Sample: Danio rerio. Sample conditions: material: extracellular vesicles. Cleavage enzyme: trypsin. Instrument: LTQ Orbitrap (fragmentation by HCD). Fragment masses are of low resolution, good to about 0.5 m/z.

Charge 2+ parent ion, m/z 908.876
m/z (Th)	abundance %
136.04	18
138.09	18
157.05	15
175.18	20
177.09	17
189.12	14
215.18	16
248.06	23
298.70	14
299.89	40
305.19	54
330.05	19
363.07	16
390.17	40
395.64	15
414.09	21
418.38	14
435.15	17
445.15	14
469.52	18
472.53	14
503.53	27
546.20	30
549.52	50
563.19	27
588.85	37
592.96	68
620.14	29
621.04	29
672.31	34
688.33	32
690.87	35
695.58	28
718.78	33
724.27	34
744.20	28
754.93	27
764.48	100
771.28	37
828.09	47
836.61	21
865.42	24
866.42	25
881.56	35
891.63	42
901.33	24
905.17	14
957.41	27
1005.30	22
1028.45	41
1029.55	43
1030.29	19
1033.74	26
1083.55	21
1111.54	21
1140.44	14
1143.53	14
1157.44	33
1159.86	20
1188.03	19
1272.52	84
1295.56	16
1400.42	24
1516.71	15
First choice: C[Carbamidomethyl]SGLQNEYTGSGPMC[Carbamidomethyl]R (prob. 0.99)
Share of listed intensity explained: 29%
Backbone bonds with an ion: 11 of 15
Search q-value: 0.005
Protein match: Fatty-acid amide hydrolase 2-B (faah2b, Q05AM4)
Location: 256-271
Protein's organism: Danio rerio
Neutral mass: 1815.737 Da
Fragment ions: immonium Y (136.04) | y1-H2O (157.05) | y1 (175.18) | b2 (248.06) | b3 (305.19) | a4 (390.17) | b4 (418.38) | b5 (546.20) | y4 (563.19) | y5 (620.14) | y7 (764.48) | b7-H2O (771.28) | y8 (865.42) | y9 (1028.45) | y10-NH3 (1140.44) | y10 (1157.44)